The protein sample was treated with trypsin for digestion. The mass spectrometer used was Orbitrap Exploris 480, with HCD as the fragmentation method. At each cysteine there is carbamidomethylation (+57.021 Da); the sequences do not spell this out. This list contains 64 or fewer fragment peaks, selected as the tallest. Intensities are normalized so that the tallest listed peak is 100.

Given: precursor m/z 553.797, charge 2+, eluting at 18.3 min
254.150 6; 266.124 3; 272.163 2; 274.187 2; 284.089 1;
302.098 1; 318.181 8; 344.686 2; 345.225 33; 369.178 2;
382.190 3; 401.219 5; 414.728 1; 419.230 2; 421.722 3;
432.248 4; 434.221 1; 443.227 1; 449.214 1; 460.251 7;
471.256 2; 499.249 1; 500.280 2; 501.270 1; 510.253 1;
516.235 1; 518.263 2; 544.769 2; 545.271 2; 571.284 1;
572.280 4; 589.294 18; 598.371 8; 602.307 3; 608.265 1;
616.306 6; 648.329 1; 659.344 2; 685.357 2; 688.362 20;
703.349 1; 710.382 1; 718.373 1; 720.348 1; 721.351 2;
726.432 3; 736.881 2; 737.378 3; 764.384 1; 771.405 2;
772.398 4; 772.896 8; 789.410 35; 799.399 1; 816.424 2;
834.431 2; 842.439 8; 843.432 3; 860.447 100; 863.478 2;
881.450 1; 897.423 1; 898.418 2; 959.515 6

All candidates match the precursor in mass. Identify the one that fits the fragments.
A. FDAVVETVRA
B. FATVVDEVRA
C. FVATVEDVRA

C; FVATVEDVRA. Matched b and y ions by option: 2 for A, 6 for B and 10 for C.

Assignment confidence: near certain, 99%
What each peak is: b3 (318.181); y6 2+ (344.686); y3 (345.225); b4-H2O (401.219); b4 (419.230); y8-H2O 2+ (421.722); y4-NH3 (443.227); y4 (460.251); y9-H2O 2+ (471.256); y5-H2O (571.284); y5 (589.294); y6 (688.362); y7-H2O (771.405); y7 (789.410); y8-H2O (842.439); b8-H2O (843.432); y8 (860.447); y9 (959.515)